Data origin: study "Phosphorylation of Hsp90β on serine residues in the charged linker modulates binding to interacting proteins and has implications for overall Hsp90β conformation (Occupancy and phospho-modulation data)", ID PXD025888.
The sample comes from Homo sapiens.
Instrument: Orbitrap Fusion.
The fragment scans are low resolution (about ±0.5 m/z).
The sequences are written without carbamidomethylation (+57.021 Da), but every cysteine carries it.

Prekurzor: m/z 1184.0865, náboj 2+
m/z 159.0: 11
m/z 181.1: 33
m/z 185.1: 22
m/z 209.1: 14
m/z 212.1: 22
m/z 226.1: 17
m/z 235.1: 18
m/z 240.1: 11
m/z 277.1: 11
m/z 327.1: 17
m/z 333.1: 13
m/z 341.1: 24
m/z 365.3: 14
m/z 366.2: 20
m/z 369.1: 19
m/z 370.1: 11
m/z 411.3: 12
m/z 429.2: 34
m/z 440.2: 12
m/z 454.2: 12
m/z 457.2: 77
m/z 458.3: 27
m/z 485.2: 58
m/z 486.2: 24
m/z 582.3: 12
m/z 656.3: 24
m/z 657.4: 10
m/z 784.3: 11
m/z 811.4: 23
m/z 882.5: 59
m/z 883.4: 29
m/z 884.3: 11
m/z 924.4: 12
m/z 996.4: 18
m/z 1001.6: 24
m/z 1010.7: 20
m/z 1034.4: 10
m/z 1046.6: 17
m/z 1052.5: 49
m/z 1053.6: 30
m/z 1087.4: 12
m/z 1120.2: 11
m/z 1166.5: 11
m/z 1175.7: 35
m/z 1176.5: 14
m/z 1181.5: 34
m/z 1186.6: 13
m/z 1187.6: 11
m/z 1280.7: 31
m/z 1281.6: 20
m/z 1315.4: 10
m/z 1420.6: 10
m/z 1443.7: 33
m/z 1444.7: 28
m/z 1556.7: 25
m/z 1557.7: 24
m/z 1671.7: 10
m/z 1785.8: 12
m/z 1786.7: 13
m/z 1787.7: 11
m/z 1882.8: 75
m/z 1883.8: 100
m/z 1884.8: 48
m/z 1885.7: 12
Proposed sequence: FEAHPNDLYVEGLPENIPFR[+10.0083], probability 0.99
Formula: C103[13C]6H157N23[15N]4O32
Backbone bonds with an ion: 14 of 19
Taxon: Homo sapiens
Stretches of unproven order: F1-E2, G12-L13, P14-E15, N16-I17, P18-F19
Peak identities: y16+ M+1 = 1883.8, a4+ = 457.2, y16+ = 1882.8, y7+ = 882.5, b4+ = 485.2, y9+ = 1052.5, y10+ = 1181.5, y3+ = 429.2, y12+ = 1443.7, y11+ = 1280.7, y9+ M+1 = 1053.6, y7+ M+1 = 883.4, y12+ M+1 = 1444.7, y13+ = 1556.7, b4+ M+1 = 486.2, y17-H2O++ = 1001.6, y5+ = 656.3, y13+ M+1 = 1557.7, b7+ = 811.4, y1+ = 185.1, y11+ M+1 = 1281.6, y17++ = 1010.7, y15+ M+1 = 1786.7, b10+ = 1186.6, y15+ = 1785.8, y3-H2O+ = 411.3, b5+ = 582.3, b8+ = 924.4, b9+ = 1087.4, b2+ = 277.1, b10+ M+1 = 1187.6, y9-H2O+ = 1034.4, b11+ = 1315.4, y14+ = 1671.7, y5+ M+1 = 657.4